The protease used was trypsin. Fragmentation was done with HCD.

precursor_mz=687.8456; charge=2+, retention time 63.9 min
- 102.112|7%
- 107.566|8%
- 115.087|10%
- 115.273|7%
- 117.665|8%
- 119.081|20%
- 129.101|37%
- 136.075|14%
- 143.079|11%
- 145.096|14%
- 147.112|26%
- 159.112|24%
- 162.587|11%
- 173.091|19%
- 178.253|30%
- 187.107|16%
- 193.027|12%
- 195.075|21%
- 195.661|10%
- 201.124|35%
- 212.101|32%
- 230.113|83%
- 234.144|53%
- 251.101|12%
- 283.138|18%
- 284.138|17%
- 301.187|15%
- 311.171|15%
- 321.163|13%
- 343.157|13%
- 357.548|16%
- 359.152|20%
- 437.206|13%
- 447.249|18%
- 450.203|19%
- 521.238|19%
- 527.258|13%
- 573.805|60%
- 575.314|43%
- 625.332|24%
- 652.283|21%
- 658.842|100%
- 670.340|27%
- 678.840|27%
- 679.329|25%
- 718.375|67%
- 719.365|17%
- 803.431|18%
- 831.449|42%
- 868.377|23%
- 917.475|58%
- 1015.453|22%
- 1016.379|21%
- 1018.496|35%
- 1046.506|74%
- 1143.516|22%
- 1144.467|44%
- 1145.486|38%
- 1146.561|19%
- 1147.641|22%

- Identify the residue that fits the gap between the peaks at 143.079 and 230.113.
  Measured gap 87.034 versus residue mass 87.032: a match to serine (S).

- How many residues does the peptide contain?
  A total of 14 residues.

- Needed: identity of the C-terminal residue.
  Lysine (K)

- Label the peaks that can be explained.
  y_1 +K 147.112; y_2 +S 234.144; y_4 +NV 447.249; y_6 +GA 575.314; y_8 +DL 803.431; y_9 +N 917.475; y_10 +E 1046.506; b_2 +AA 143.079; b_3 +S 230.113; y_1-H2O 129.101; b_3-H2O 212.101; b_4-H2O 311.171; a_2 115.087; p-H2O++ 678.840; p-NH3++ 679.329; int VEN 343.157

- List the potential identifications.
  AASVENDLGANVSK
Conf.: 0.99
Could also be: none in contention

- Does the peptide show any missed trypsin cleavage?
  There are none.

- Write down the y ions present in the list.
  y1, y2, y4, y6, y8, y9 and y10.